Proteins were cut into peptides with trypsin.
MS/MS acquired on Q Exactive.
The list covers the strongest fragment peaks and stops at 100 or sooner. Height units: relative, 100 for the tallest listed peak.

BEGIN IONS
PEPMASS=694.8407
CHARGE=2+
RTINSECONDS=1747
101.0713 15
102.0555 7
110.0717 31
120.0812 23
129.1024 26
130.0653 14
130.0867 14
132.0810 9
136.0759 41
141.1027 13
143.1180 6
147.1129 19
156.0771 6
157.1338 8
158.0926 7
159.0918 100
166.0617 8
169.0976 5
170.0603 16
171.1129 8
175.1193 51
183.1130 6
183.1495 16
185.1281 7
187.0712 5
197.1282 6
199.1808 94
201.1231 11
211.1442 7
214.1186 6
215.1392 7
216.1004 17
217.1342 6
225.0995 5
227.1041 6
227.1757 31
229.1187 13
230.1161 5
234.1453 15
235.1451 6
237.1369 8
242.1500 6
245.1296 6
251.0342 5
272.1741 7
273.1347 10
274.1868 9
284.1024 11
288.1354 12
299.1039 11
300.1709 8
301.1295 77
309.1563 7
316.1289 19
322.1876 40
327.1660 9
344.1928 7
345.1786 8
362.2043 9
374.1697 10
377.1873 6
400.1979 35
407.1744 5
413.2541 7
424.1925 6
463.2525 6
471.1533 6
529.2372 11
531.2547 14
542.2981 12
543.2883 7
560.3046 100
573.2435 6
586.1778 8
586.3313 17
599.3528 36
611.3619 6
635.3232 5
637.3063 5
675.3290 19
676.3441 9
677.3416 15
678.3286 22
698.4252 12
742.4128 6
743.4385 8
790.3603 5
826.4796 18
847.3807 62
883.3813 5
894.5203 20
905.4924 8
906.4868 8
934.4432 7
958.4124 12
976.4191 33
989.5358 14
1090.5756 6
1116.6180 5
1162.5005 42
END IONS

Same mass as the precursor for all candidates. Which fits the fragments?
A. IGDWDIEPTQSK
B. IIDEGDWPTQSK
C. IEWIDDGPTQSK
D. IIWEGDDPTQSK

D fits best.

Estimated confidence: 99%
Annotated peaks: {"imm(Q)": 101.0713, "imm(E)": 102.0555, "y1-H2O": 129.1024, "y1-NH3": 130.0867, "y1": 147.1129, "imm(W)": 159.0918, "a2": 199.1808, "b2": 227.1757, "y2": 234.1453, "int. PTQ-H2O": 309.1563, "int. PTQ": 327.1660, "y3-H2O": 344.1928, "y3-NH3": 345.1786, "y3": 362.2043, "b3": 413.2541, "y8 2+": 424.1925, "y4": 463.2525, "b4": 542.2981, "y5": 560.3046, "y10-NH3 2+": 573.2435, "y6": 675.3290, "y7": 790.3603, "y8": 847.3807, "y9-H2O": 958.4124, "y9": 976.4191, "y10": 1162.5005}